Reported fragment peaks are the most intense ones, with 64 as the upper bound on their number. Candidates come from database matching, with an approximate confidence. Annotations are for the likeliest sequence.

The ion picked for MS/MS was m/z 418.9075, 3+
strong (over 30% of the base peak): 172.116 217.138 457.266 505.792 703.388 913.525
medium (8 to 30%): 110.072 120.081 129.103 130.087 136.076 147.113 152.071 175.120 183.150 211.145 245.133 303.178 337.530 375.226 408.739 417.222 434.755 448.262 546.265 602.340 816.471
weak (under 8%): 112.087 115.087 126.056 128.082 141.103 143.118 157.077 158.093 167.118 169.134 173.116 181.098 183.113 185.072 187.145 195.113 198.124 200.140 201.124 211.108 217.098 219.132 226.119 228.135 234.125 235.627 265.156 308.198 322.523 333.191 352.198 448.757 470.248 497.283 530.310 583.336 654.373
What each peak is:
| m/z | ion |
|---|---|
| 175.120 | y1 +R |
| 303.178 | y2 +Q |
| 417.222 | y3 +N |
| 602.340 | y4 +K[Carbamidomethyl] |
| 703.388 | y5 +T |
| 352.198 | y5++ |
| 816.471 | y6 +L |
| 408.739 | y6++ |
| 913.525 | y7 +P |
| 457.266 | y7++ |
| 505.792 | y8++ +P |
| 337.530 | y8+++ |
| 375.226 | y9+++ +L |
| 245.133 | b2 +ML |
| 158.093 | y1-NH3 |
| 448.262 | y7-H2O++ |
| 448.757 | y7-NH3++ |
| 497.283 | y8-NH3++ |
| 217.138 | a2 |
| 167.118 | int PP-CO |
| 183.150 | int LP-CO |
| 195.113 | int PP |
| 211.145 | int LP |
| 308.198 | int LPP |
| 112.087 | immonium R-NH3 |
Proposed sequence: MLPPLTK[Carbamidomethyl]NQR
Confidence: probable
Modifications: carbamidomethylation on K7
Chemical formula: C54H95N17O15S
Precursor error: +7.4 ppm
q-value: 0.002
Source protein: Interferon regulatory factor 1 (IRF1, P10914)
Measured neutral mass: 1253.701 Da
Order taken from the database: none

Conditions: The sample originates from Homo sapiens. Sample details: strain: Huh7; material: cells; extract: Flag immunoprecipitate, in-gel trypsin digest. The proteins underwent trypsin digestion. The instrument was Q Exactive HF-X, and the fragmentation method was HCD.